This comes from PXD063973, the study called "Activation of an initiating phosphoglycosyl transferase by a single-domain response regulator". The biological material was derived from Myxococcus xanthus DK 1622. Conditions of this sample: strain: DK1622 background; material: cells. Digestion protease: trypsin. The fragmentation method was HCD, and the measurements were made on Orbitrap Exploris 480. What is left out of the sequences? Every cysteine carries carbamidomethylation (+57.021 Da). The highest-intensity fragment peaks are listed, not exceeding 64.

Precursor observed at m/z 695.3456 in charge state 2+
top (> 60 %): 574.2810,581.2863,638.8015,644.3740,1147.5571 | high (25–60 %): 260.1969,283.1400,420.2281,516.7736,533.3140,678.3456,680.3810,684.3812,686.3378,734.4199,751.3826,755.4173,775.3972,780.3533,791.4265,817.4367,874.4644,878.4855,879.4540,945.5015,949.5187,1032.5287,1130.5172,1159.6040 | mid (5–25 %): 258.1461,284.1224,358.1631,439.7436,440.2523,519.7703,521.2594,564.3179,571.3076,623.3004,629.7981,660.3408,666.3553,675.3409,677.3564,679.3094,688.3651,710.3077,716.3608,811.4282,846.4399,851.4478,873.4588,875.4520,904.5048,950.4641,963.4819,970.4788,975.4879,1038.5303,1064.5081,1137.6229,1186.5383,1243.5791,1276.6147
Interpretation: IEDSGAHFLCIK, very strong
PTMs: only the fixed ones | From protein: Pyruvate carboxylase (pyc, Q1D5L2) | Neutral mass: 1388.677 Da | Order taken from the database: G5-A6
Assignments: y2 (260.1969), b3 (358.1631), y3 (420.2281), y9++ (516.7736), y4 (533.3140), y10++ (574.2810), y11-H2O++ (629.7981), y11++ (638.8015), y5 (680.3810), precursor-H2O++ (686.3378), b7 (710.3077), y6 (817.4367), y8 (945.5015), b9 (970.4788), y9 (1032.5287), y10-NH3 (1130.5172), y10 (1147.5571), b11 (1243.5791), y11 (1276.6147)
Likely co-fragmented peptide: KAAYHIAPEGVSQGLFAAQK/3 at m/z 696.04, with y5 (564.3179), b6 (684.3812), y7 (734.4199), b7 (755.4173)